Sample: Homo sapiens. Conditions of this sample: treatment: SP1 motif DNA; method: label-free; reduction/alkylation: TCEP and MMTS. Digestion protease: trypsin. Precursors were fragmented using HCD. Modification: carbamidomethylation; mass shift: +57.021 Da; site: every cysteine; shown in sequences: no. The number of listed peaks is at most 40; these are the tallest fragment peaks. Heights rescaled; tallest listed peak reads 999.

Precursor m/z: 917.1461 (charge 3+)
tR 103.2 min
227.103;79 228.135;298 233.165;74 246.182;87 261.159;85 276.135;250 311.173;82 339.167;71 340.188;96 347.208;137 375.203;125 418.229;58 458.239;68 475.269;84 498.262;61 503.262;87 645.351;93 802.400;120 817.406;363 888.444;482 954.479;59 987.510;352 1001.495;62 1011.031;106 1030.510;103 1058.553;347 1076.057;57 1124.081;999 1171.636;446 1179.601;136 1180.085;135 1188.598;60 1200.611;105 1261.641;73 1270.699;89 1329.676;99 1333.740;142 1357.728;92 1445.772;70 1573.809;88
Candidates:
1. GGIFQPELLSSYKEGLLDQQQGDVK, probability 0.90
Mods: none; Elemental formula: C122H193N31O41; Monoisotopic mass: 2748.3970 Da; Mass error: +7.1 ppm; Backbone bonds with an ion: 11 of 24; Species: Homo sapiens; Observed mass: 2748.416 Da; Order taken from the database: G1-I3, P6-E7, L9-K13, G15-L16, L17-D18, G22-D23, V24-K25
Identified fragments: 246.18 is y2, 418.23 is y4, 802.40 is y7, 1030.51 is y9, 1200.61 is y11, 1329.68 is y12, 954.48 is y17^2+, 1011.03 is y18^2+, 1124.08 is y20^2+, 1261.64 is y22^2+, 228.14 is b3, 375.20 is b4, 503.26 is b5, 1179.60 is y21-17^2+, 347.21 is a4, 475.27 is a5, 340.19 is internal PEL